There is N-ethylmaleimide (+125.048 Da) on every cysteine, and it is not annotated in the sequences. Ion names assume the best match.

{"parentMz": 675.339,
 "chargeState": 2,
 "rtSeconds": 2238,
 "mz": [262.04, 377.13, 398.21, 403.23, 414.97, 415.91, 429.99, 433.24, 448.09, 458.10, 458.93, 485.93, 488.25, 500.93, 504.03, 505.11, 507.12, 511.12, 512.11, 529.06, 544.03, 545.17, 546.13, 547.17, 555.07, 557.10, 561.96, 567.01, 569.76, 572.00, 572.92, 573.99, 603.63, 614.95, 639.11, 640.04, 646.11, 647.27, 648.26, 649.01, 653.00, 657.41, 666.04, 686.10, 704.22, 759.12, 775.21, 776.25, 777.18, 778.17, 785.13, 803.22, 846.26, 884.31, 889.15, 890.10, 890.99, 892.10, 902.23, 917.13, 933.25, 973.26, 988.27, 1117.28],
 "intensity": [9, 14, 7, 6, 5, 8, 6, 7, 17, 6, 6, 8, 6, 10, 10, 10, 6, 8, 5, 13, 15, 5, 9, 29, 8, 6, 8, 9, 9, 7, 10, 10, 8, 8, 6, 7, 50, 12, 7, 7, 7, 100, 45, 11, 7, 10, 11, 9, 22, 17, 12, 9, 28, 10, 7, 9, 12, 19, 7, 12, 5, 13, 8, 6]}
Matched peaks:
m/z 646.11: y6
m/z 666.04: precursor-18(2+)
m/z 547.17: y5
m/z 846.26: y8
m/z 448.09: y4
m/z 377.13: y3
m/z 973.26: b10
m/z 529.06: y5-18
m/z 785.13: b8-18
m/z 917.13: y9
m/z 647.27: y6 13C
m/z 686.10: b7-18
m/z 759.12: y7
m/z 884.31: b9-18
m/z 504.03: b5
m/z 572.92: b6-18
m/z 803.22: b8
m/z 262.04: y2
m/z 485.93: b5-18
m/z 988.27: y10
m/z 902.23: b9
m/z 704.22: b7
m/z 1117.28: y11
m/z 429.99: y4-18
m/z 414.97: b4-18
Sequence: MTEAASIVVADSR
Chance of being right: 99%
Formula: C55H96N16O21S; Calculated mass: 1348.6657 Da; Cleavages seen: 10 of 12; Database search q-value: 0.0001; Residues the ladder does not order: M1-T2, S12-R13

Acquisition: The enzyme used for digestion was trypsin. Instrument = Orbitrap Fusion Lumos; fragmentation = CID. The fragment scans are low resolution (about ±0.5 m/z).